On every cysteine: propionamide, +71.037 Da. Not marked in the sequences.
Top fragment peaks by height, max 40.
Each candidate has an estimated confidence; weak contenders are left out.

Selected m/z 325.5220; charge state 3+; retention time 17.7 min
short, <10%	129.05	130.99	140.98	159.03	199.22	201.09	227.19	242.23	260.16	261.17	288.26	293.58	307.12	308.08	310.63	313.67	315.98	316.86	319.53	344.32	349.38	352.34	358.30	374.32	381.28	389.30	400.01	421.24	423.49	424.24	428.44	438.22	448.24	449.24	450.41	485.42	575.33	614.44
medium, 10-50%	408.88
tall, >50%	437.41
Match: TGLKADELK
Confidence: secure
PTMs: none; Elemental formula: C42H75N11O15; Monoisotopic mass: 973.5444 Da; Matched intensity: 77%; Bonds covered: 5 of 8; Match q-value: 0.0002; Neutral mass: 973.544 Da; Stretches of unproven order: A5-E7, L8-K9
Ion assignments:
mz,ion
159.03,b2+
227.19,b5-H2O++
260.16,y2+
319.53,precursor-H2O+++
352.34,y6++
358.30,b7++
408.88,y7++
428.44,y8-H2O++
437.41,y8++
575.33,y5+

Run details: Metaproteomics of a methanogenic limonene-degrading enrichment culture containing Methanosaeta and the Omnitrophica (OP3) epibiont Candidatus Velamenicoccus archaeovorus, to study its predatory metabolism. Two replicate cultures were split by differential centrifugation into three cell fractions (10kS cells, 100S aggregates, 100S cells), each separated by SDS-PAGE into 10 gel slices. Sample details: run type: fraction series; organism: Methanosaeta and Candidatus Velamenicoccus archaeovorus (enrichment culture); material: cells; medium: methanogenic medium with limonene as carbon source; extract: 10 000 S pellet (10kS cells); fraction: gel slice 02. Protease used: trypsin. Fragmentation by CID; spectra measured on LTQ Orbitrap Velos. Fragment m/z values are accurate only to about 0.5.